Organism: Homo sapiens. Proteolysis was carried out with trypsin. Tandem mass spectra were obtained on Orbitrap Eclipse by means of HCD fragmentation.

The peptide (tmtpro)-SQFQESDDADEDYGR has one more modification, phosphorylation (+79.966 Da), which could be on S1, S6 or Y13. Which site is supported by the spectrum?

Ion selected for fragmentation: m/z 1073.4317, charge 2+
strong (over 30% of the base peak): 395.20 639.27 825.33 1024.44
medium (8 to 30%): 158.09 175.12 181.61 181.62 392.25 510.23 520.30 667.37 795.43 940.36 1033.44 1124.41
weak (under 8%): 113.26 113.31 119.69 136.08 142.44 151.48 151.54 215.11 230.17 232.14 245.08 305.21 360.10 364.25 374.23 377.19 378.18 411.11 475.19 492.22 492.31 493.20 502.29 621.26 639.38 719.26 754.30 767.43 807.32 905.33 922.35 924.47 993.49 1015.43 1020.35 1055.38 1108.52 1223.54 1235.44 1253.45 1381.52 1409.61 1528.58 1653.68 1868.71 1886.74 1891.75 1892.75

The location is S6: (tmtpro)-SQFQES(ph)DDADEDYGR. The signal assigned to b1 at 392.25, b2 at 520.30 and b4 at 795.43 is compatible with S6 and not with S1. Evidence: y3 at 395.20, y5 at 639.27 and y7 at 825.33. Fits S6. Does not fit Y13.

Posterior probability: 0.99
Fragment assignments:
175.12,y1 +R
232.14,y2 +G
395.20,y3 +Y
510.23,y4 +D
639.27,y5 +E
754.30,y6 +D
825.33,y7 +A
940.36,y8 +D
1055.38,y9 +D
392.25,b1 +(tmtpro)-S
520.30,b2 +Q
667.37,b3 +F
795.43,b4 +Q
924.47,b5 +E
158.09,y1-NH3
215.11,y2-NH3
377.19,y3-H2O
378.18,y3-NH3
492.22,y4-H2O
493.20,y4-NH3
621.26,y5-H2O
807.32,y7-H2O
922.35,y8-H2O
1124.41,y10-H3PO4
1253.45,y11-H3PO4
1381.52,y12-H3PO4
1528.58,y13-H3PO4
502.29,b2-H2O
993.49,b6-H3PO4
1108.52,b7-H3PO4
1223.54,b8-H3PO4
1409.61,b10-H3PO4
1653.68,b12-H3PO4
364.25,a1
492.31,a2
639.38,a3
767.43,a4
1024.44,precursor-H3PO4++
245.08,internal-DE
360.10,internal-DED
136.08,Imm-Y
305.21,cleaved tag